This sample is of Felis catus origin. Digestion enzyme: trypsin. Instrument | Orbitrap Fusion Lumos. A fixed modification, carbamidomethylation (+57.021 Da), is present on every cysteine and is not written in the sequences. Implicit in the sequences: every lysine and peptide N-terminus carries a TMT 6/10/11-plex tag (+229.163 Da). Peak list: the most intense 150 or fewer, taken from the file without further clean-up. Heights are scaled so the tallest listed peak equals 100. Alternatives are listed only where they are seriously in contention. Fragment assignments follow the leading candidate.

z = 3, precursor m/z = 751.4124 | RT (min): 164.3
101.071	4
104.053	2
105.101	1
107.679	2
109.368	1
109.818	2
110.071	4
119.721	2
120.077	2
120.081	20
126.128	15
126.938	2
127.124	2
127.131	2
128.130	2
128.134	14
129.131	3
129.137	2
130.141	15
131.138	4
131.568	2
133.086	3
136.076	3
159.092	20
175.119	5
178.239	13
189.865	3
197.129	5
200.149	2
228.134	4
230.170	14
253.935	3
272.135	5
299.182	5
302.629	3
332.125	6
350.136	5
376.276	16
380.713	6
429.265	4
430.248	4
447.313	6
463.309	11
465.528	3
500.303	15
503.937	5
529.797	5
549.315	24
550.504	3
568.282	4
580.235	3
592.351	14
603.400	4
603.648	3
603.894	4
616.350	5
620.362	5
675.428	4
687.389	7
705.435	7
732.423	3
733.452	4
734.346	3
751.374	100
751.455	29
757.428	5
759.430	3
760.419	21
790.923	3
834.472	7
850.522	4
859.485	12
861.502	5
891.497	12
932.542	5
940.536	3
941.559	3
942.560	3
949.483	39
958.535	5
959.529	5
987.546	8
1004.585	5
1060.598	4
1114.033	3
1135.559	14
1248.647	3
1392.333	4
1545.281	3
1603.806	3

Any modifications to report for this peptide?
No, there is none to report.

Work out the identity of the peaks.
376.28 → y1 +K
463.31 → y2 +S
592.35 → y3 +E
705.44 → y4 +I
891.50 → y6 +GE
1004.59 → y7 +L
616.35 → b4
687.39 → b5 +A
949.48 → b7 +FD
1135.56 → b8 +W
1248.65 → b9 +L
120.08 → immonium F
159.09 → immonium W
230.17 → intact tag
126.13 → reporter
127.12 → reporter
127.13 → reporter
128.13 → reporter
128.13 → reporter
129.13 → reporter
129.14 → reporter
130.14 → reporter
131.14 → reporter

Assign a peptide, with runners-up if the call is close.
LSGEAFDWLLGEIESK
Assignment confidence: 99%

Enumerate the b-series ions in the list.
b4, b5, b7, b8 and b9.

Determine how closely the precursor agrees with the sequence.
Referenced to the computed m/z of 751.4120, the error is +0.5 ppm.

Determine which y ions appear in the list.
y1, y2, y3, y4, y6 and y7.